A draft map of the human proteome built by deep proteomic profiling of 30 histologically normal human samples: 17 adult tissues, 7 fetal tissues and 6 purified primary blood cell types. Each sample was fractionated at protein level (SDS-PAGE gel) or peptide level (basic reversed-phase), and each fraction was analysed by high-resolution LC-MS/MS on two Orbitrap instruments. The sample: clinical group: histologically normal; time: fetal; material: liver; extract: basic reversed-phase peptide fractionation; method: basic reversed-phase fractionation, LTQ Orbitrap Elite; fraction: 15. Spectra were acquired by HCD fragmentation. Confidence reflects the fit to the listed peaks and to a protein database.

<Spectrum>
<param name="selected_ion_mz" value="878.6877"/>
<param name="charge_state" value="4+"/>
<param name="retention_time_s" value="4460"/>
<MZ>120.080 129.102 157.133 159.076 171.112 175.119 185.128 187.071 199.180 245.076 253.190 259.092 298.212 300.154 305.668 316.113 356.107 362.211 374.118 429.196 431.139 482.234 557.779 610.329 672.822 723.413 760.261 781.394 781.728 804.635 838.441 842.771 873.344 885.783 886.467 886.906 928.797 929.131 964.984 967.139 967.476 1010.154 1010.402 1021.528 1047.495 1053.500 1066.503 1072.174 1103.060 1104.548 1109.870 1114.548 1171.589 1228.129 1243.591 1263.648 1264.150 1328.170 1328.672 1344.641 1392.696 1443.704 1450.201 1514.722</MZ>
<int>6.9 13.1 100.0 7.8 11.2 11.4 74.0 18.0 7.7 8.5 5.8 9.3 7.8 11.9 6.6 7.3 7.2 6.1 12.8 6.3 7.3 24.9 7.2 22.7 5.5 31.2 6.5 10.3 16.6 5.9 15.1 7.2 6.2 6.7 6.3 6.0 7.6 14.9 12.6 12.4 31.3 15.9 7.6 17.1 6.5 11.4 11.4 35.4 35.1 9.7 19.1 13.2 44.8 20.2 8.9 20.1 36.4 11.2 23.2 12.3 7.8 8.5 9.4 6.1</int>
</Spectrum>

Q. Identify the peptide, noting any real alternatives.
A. ALLGEEDEEALHYLTRVEVTEFEDIKSGYR
Match probability: 99%

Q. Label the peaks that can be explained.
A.
mz,ion
120.080,Imm-F
157.133,a2
159.076,GE-CO internal
171.112,LG internal
175.119,y1
185.128,b2
187.071,GE internal
245.076,ED internal
259.092,EE internal
298.212,b3
300.154,LGE internal
305.668,y5++
316.113,GEE internal
356.107,EED-H2O internal
362.211,y6++
374.118,EED internal
429.196,LGEE internal
431.139,GEED internal
482.234,y4
557.779,y9++
610.329,y5
672.822,y11++
723.413,y6
781.394,y19+++
781.728,y19+++ iso1
838.441,y7
842.771,y21+++
885.783,y22+++
928.797,y23+++
929.131,y23+++ iso1
964.984,y16++
967.139,y24+++
967.476,y8
1010.154,y25+++
1021.528,y17++
1072.174,y27+++
1103.060,y18++
1109.870,y28+++
1114.548,y9
1171.589,y19++
1228.129,y20++
1243.591,y10
1263.648,y21++
1264.150,y21++ iso1
1328.170,y22++
1328.672,y22++ iso1
1344.641,y11
1392.696,y23++
1443.704,y12
1450.201,y24++
1514.722,y25++